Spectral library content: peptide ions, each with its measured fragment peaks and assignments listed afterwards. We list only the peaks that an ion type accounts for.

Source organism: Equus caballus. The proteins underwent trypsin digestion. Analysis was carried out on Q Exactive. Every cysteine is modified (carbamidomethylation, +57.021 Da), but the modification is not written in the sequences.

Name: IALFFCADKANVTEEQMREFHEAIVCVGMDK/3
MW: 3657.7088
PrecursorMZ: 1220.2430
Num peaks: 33
120.081 307 F immonium
147.113 210 y1
157.133 348 a2
185.128 999 b2
262.139 302 y2
298.211 826 b3
332.195 268 internal-ALF
417.285 285 a4
445.281 205 b4
450.200 725 y4
479.266 182 internal-ALFF
549.269 379 y5
709.298 570 y6
808.368 540 y7
921.451 158 y8
1121.173 221 y28(3+)
1121.509 771 y28(3+) M+1
1158.865 173 y29(3+)
1159.201 651 y29(3+) M+1
1182.548 177 y30(3+)
1214.570 363 parent-NH3(3+)
1297.089 299 y22(2+)
1334.119 215 b22(2+)
1361.142 172 y23(2+)
1418.656 204 y24(2+)
1419.157 415 y24(2+) M+1
1454.170 330 y25(2+)
1475.711 227 b25(2+)
1525.671 209 y26-NH3(2+)
1534.185 190 y26(2+)
1534.687 666 y13
1607.714 162 y27(2+)
1608.223 578 y27(2+) M+1
Confidence: confident, 99%

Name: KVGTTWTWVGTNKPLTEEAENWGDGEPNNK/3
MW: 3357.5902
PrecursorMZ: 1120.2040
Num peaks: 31
129.102 794 y1-H2O
159.091 51 W immonium
261.155 198 y2
326.145 53 internal-PNN
455.224 257 y4-NH3
472.251 999 y4
658.314 329 y6
673.369 130 b6
730.387 62 b13(2+)
773.344 54 y7
774.416 132 b7
830.367 266 y8
950.418 94 y17(2+)
960.495 156 b8
1016.443 51 y9
1041.547 53 b9-H2O
1059.556 275 b9
1106.555 53 b20-NH3(2+)
1114.200 130 parent-H2O(3+)
1115.070 56 b20(2+)
1116.581 55 b10
1130.487 134 y10
1150.521 126 y21(2+)
1259.530 58 y11
1351.146 62 b24(2+)
1351.646 140 b24(2+) M+1
1435.680 53 b26-NH3(2+)
1436.662 53 y25(2+)
1459.770 55 b13
1460.763 95 b13 M+1
1899.828 167 y17
Confidence: confident, 99%